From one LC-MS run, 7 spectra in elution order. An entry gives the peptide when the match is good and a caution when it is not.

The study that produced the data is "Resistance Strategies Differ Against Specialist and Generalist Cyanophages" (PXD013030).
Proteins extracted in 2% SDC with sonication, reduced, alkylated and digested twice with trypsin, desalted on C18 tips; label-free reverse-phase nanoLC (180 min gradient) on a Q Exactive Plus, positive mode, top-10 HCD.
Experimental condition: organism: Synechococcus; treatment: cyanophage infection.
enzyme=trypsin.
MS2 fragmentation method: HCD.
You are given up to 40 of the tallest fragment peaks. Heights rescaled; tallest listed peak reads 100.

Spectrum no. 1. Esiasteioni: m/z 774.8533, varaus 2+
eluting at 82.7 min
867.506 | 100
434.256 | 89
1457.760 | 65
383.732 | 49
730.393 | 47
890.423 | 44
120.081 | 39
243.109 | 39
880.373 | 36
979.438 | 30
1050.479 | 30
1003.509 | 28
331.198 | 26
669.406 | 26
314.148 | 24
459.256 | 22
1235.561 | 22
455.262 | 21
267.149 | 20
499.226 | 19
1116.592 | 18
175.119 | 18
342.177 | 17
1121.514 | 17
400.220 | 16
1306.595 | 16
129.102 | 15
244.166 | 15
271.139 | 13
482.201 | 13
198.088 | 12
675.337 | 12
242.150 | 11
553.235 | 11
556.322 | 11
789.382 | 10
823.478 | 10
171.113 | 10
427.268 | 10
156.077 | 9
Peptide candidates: not identified

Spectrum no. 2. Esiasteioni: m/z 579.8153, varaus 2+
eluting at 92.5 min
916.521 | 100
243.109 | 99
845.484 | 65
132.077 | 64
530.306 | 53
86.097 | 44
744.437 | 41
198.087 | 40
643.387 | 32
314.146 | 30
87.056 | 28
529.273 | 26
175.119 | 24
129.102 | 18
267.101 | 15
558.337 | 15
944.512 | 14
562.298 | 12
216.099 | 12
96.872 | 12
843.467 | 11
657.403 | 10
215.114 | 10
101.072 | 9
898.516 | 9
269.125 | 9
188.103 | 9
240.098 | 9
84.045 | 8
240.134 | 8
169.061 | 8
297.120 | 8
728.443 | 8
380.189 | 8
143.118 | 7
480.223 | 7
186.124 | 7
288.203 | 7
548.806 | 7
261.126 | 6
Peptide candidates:
1) (cam)-GQATTLGNALR | 65%
Annotation: 175.119 (y1+); 288.203 (y2+); 530.306 (y5+); 643.387 (y6+); 744.437 (y7+); 845.484 (y8+); 916.521 (y9+); 243.109 (b2+); 314.146 (b3+); 898.516 (y9-H2O+); 297.120 (b3-NH3+); 87.056 (a1+); 215.114 (a2+); 84.045 (Q-NH3 immonium); 86.097 (L/I immonium); 101.072 (Q immonium)

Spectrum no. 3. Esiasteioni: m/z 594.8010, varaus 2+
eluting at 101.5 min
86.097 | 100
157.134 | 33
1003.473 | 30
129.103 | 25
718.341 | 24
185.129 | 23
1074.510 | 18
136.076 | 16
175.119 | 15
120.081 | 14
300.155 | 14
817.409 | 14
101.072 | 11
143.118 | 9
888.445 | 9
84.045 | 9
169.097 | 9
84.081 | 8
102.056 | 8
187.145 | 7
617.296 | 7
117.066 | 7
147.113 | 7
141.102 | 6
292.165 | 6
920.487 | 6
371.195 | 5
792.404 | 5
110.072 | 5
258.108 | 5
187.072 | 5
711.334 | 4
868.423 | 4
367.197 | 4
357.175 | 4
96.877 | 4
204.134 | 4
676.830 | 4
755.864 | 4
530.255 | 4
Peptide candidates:
1) IADAVTSYGYK via the M+1 peak | 99%
Chemical formula: C54H82N12O18
Monoisotopic mass: 1186.5870 Da
Explained intensity: 72%
Order not shown by the fragments: S7-Y8, G9-Y10
Annotation: 147.113 (y1+); 367.197 (y3+); 617.296 (y5+); 718.341 (y6+); 817.409 (y7+); 888.445 (y8+); 1003.473 (y9+); 1074.510 (y10+); 185.129 (b2+); 300.155 (b3+); 371.195 (b4+); 129.103 (y1-H2O+); 292.165 (y2-H2O+); 157.134 (a2+); 187.072 (AD internal); 258.108 (ADA internal); 357.175 (ADAV internal); 84.081 (K-NH3 immonium); 86.097 (L/I immonium); 136.076 (Y immonium)

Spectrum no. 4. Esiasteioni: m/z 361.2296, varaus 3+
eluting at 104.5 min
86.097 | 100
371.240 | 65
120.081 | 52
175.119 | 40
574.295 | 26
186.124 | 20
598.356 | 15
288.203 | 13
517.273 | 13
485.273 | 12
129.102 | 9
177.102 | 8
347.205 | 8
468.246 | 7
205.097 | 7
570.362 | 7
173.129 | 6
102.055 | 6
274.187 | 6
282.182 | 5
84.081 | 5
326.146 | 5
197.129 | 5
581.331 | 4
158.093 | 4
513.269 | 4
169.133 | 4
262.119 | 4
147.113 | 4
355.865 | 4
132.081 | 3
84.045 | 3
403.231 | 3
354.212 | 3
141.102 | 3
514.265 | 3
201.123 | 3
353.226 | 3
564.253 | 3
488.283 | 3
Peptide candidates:
1) (cam)-IKADLIPVR | 55%
2) IK(cam)ADLIPVR | 15%
The site of the modification is ambiguous.
Annotation for the leading candidate: 175.119 (y1+); 274.187 (y2+); 371.240 (y3+); 186.124 (y3++); 485.273 (b4+); 598.356 (b5+); 158.093 (y1-NH3+); 354.212 (y3-NH3+); 282.182 (b2-NH3+); 141.102 (b2-H2O++); 468.246 (b4-NH3+); 581.331 (b5-NH3+); 570.362 (a5+); 169.133 (PV-CO internal); 197.129 (PV internal); 84.081 (K-NH3 immonium); 86.097 (L/I immonium)

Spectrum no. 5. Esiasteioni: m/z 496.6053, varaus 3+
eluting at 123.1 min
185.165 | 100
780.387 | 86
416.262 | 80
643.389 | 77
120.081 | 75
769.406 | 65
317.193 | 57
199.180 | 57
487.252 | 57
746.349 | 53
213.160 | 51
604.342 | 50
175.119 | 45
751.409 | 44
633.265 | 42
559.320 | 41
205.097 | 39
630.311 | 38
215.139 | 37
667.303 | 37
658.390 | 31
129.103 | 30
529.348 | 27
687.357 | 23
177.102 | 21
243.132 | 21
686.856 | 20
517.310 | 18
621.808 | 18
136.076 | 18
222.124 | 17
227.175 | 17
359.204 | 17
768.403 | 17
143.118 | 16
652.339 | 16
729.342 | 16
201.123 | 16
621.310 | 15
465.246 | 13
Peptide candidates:
1) (cam)-M(ox)NKADLVNLVAAR | 45%
2) M(ox)NK(cam)ADLVNLVAAR | 20%
3) M(ox)NKAD(cam)LVNLVAAR | 5%
The site of the modification is ambiguous.
Annotation for the leading candidate: 175.119 (y1+); 317.193 (y3+); 416.262 (y4+); 529.348 (y5+); 643.389 (y6+); 633.265 (b5+); 746.349 (b6+)

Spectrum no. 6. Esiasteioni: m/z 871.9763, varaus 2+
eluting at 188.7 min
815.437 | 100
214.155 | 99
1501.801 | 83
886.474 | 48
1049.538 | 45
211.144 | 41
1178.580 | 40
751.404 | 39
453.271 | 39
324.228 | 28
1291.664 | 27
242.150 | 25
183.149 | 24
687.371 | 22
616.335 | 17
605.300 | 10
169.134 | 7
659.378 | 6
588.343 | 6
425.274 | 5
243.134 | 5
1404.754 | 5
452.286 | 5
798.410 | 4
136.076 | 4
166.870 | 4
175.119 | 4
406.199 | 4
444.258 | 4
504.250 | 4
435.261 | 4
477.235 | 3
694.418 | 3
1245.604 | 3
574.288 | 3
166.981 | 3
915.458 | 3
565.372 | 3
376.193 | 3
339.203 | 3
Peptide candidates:
1) (cam)-AIPLLEYAPITQNSR | 45%
Annotation: 175.119 (y1+); 376.193 (y3+); 504.250 (y4+); 605.300 (y5+); 815.437 (y7+); 886.474 (y8+); 1049.538 (y9+); 1178.580 (y10+); 1291.664 (y11+); 1404.754 (y12+); 1501.801 (y13+); 751.404 (y13++); 242.150 (b2+); 339.203 (b3+); 452.286 (b4+); 565.372 (b5+); 694.418 (b6+); 798.410 (y7-NH3+); 214.155 (a2+); 183.149 (IP-CO internal); 211.144 (IP internal); 243.134 (LE internal); 324.228 (IPL internal); 406.199 (LEY internal); 453.271 (PLLE internal); 477.235 (LEYA internal); 616.335 (PLLEY internal); 687.371 (PLLEYA internal); 136.076 (Y immonium)

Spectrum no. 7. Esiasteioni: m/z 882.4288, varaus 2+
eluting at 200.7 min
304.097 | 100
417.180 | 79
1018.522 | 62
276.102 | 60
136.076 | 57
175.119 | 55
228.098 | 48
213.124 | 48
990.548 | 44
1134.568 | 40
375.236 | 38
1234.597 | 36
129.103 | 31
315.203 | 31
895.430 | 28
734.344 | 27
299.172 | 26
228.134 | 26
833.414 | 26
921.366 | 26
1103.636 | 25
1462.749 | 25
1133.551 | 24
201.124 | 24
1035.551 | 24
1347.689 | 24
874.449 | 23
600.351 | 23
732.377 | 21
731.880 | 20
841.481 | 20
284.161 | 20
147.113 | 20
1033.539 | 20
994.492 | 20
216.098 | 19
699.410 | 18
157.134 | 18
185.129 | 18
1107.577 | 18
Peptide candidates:
1) (cam)-DMLLTDPAEAADFVAK | 25%
2) D(cam)MLLTDPAEAADFVAK | 10%
The site of the modification is ambiguous.
Annotation for the leading candidate: 147.113 (y1+); 1018.522 (y10+); 1133.551 (y11+); 1234.597 (y12+); 1347.689 (y13+); 304.097 (b2+); 417.180 (b3+); 129.103 (y1-H2O+); 201.124 (y2-NH3+); 833.414 (y8-NH3+); 276.102 (a2+)